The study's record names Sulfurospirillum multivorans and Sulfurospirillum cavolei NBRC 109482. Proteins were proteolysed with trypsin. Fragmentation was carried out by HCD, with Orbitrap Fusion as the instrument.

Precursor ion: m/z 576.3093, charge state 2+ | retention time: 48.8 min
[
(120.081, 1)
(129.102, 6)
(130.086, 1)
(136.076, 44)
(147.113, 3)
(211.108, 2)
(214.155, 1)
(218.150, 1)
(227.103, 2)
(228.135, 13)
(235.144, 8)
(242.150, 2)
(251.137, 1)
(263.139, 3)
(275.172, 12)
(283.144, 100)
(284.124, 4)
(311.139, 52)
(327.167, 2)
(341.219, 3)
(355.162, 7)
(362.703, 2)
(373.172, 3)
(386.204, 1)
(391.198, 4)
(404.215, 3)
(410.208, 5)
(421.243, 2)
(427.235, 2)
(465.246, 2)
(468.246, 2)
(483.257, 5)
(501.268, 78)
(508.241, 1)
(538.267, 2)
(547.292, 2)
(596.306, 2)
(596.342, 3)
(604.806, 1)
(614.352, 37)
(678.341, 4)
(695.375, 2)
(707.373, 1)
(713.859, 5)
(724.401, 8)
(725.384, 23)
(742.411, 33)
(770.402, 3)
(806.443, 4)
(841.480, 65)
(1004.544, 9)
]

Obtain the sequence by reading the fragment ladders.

Neutral precursor mass: 1150.604 Da, from m/z 576.3093 at charge 2+.

y ladder (C-terminus first), start = water + proton (19.018):
y1 147.113: +128.095 = K
y2 218.150: +71.037 = A
y3 275.172: +57.022 = G
y4 404.215: +129.043 = E
y5 501.268: +97.053 = P
y6 614.352: +113.084 = L/I
y7 742.411: +128.059 = Q
y8 841.480: +99.069 = V
y9 1004.544: +163.064 = Y
Mass difference, last y ion to MH+: 147.07 = F

b series, N-terminal residue first, counted from a proton (1.007):
b2 311.139: +310.132 = a gap that may be F + Y (this step gives no order)
b3 410.208: +99.069 = V
b4 538.267: +128.059 = Q

So the match is FYVQLPEGAK, and its mass works out to 1150.602 Da. These steps cannot tell L from I.

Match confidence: near certain, 99%
Fragment annotation: 120.081 = F immonium, 129.102 = y1-H2O, 130.086 = y1-NH3, 136.076 = Y immonium, 147.113 = y1, 214.155 = internal QL-CO, 218.150 = y2, 227.103 = internal PE, 228.135 = internal VQ, 235.144 = internal YV-CO, 242.150 = internal QL, 251.137 = y5²⁺, 263.139 = internal YV, 275.172 = y3, 283.144 = a2, 284.124 = internal PEG, 311.139 = b2, 341.219 = internal VQL, 355.162 = internal PEGA, 362.703 = y7-H2O²⁺, 386.204 = y4-H2O, 391.198 = internal YVQ, 404.215 = y4, 410.208 = b3, 421.243 = y8²⁺, 468.246 = internal QLPE, 483.257 = y5-H2O, 501.268 = y5, 538.267 = b4, 596.342 = y6-H2O, 614.352 = y6, 724.401 = y7-H2O, 725.384 = y7-NH3, 742.411 = y7, 841.480 = y8, 1004.544 = y9